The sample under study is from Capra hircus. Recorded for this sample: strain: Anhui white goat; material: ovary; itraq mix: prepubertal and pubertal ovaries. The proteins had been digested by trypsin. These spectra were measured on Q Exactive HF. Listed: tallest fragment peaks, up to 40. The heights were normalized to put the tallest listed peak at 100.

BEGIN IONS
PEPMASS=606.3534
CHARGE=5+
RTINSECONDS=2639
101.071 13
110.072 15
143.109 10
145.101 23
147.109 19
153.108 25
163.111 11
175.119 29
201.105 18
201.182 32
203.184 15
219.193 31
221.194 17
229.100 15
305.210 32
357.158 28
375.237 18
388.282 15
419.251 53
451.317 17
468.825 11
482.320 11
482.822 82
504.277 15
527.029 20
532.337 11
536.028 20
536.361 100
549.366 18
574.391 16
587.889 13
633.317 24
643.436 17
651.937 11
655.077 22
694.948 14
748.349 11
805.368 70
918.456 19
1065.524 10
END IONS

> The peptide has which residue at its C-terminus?
Arginine, symbol R.

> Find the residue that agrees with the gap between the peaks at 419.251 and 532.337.
The observed gap, 113.086, agrees with the residue mass of leucine or isoleucine (L/I), 113.084.

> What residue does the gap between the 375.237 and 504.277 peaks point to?
Spacing 129.040 -> glutamate (E), residue mass 129.043.

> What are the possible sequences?
[+304.2054]-NLK[+304.2054]PIK[+304.2054]PMQFLGDEETVR [very high]

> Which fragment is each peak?
y1 at 175.12, y3 at 375.24, y4 at 504.28, y5 at 633.32, y6 at 748.35, y7 at 805.37, y8 at 918.46, y9 at 1065.52, b1 at 419.25, b2 at 532.34, b3++ at 482.82, b5++ at 587.89, b6+++ at 536.36, b9+++ at 655.08, internal PM-CO at 201.11, internal PM at 229.10, internal PMQ at 357.16, immonium Q at 101.07, cleaved tag at 305.21